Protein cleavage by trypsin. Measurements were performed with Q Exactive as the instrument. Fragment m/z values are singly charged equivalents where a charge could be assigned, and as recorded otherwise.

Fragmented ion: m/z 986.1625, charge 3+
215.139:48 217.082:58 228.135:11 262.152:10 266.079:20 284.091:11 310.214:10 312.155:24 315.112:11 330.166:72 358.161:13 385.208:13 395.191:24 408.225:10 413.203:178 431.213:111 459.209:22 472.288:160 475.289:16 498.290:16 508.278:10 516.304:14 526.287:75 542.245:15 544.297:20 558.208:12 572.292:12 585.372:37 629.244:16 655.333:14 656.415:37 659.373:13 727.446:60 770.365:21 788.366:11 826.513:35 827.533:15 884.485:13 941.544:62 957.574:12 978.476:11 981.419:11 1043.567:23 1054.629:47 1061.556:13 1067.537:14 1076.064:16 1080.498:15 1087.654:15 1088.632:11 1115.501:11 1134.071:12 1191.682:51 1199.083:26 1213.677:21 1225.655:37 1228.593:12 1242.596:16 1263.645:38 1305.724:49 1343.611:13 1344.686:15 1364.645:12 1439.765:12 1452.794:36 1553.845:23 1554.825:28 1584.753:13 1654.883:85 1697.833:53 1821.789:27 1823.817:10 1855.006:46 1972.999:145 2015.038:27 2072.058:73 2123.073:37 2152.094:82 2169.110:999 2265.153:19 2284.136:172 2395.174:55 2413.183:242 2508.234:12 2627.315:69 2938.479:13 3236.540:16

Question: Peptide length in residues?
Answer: Residue count: 27.

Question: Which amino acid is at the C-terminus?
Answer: Arginine (R)

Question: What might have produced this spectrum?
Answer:
- TDLTIEDPGC(cam)SLTTFNHLDVAALPISR: very high, 99%

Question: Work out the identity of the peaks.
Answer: 215.139 is internal-LT | 217.082 is b(2) | 228.135 is y(4)-NH3(2+) | 262.152 is y(2) | 312.155 is b(3)-H2O | 315.112 is internal-PGC(cam) | 330.166 is b(3) | 358.161 is internal-IED | 413.203 is b(4)-H2O | 431.213 is b(4) | 459.209 is internal-TIED | 472.288 is y(4) | 516.304 is a(5) | 526.287 is b(5)-H2O | 544.297 is b(5) | 585.372 is y(5) | 655.333 is b(6)-H2O | 656.415 is y(6) | 727.446 is y(7) | 788.366 is b(7) | 826.513 is y(8) | 884.485 is y(16)(2+) | 941.544 is y(9) | 1054.629 is y(10) | 1191.682 is y(11) | 1263.645 is y(23)(2+) | 1305.724 is y(12) | 1452.794 is y(13) | 1553.845 is y(14) | 1654.883 is y(15) | 1855.006 is y(17) | 2015.038 is y(18) | 2072.058 is y(19) | 2152.094 is y(20)-NH3 | 2169.110 is y(20) | 2284.136 is y(21) | 2395.174 is y(22)-H2O | 2413.183 is y(22) | 2508.234 is y(23)-H2O | 2627.315 is y(24)

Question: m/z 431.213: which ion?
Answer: You are looking at b(4) at m/z 431.213, which corresponds to the first 4 residues (TDLT), charge 1+.

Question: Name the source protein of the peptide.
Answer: Integrator complex subunit 9 homolog (ints9, A7SBF0), residues 490 to 516.

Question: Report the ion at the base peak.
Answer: The peak at m/z 2169.110 belongs to y(20), i.e. the last 20 residues (PGCSLTTFNHLDVAALPISR), charge 1+.